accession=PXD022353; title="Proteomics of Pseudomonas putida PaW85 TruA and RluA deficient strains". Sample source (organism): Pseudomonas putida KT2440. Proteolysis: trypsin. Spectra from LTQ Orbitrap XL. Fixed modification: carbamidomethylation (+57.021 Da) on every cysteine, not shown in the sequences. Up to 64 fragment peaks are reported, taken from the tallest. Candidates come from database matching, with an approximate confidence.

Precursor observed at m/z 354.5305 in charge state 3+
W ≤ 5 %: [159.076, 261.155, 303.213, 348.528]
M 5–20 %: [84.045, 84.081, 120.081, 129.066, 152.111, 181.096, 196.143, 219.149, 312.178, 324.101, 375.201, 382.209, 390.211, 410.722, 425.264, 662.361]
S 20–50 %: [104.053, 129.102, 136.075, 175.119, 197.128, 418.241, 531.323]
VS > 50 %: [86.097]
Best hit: QIASMLDRK, probability 99%
Mods: none; Molecular formula: C44H80N14O14S; Calculated mass: 1060.5699 Da; Mass error: -0.2 ppm; Explained intensity: 61%; Taxon: Pseudomonas putida; Order not shown by the fragments: Q1-I2, R8-K9
Fragment annotation:
303.213: y2
152.111: y2^2
418.241: y3
531.323: y4
662.361: y5
375.201: y6^2
410.722: y7^2
129.102: y1-18
382.209: b4-18
348.528: p-18^3
159.076: internal-AS
84.045: imm(Q-17)
84.081: imm(K-17)
86.097: imm(L/I)
104.053: imm(M)